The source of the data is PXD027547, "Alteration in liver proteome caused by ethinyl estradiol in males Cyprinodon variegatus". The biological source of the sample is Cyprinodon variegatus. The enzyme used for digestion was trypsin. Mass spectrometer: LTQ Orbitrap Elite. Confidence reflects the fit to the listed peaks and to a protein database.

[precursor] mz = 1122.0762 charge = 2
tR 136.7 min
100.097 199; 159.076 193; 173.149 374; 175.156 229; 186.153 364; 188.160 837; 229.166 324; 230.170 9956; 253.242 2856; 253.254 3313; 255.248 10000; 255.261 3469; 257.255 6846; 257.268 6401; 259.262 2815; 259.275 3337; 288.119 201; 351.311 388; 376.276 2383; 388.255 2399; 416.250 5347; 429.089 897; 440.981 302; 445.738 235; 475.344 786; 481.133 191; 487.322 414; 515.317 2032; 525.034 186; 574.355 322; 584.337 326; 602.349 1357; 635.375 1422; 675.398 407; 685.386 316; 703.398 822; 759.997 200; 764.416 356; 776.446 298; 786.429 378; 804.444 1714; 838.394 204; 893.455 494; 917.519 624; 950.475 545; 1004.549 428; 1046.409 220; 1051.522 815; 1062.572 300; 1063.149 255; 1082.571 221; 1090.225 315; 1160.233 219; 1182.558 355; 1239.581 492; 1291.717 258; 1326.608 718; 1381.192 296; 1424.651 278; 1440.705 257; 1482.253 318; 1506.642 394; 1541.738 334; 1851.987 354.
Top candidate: [TMT6plex]-WVSTTLSGMTGEEC[Carbamidomethyl]VK[TMT6plex]
P(correct): 0.99
Modifications: a TMT 6/10/11-plex tag on the N-terminus, carbamidomethylation on C14 and a TMT 6/10/11-plex tag on K16; Elemental formula: C91[13C]8H161N21[15N]2O31S2; Precursor mass error: -0.0 ppm; Matched intensity: 43%; From protein: Heme binding protein 2 (A0A3Q2G4X8); Protein's organism: Cyprinodon variegatus; Measured neutral mass: 2242.138 Da
Fragment ions: y1 376.276, y2 475.344, y3 635.375, y4 764.416, y5 893.455, y6 950.475, y7 1051.522, y8 1182.558, y9 1239.581, y10 1326.608, b1 416.250, b2 515.317, b3 602.349, b4 703.398, b5 804.444, b6 917.519, b7 1004.549, b3-H2O 584.337, b4-H2O 685.386, b5-H2O 786.429, a1 388.255, a2 487.322, a3 574.355, a4 675.398, a5 776.446, internal-TGE 288.119, cleaved tag 230.170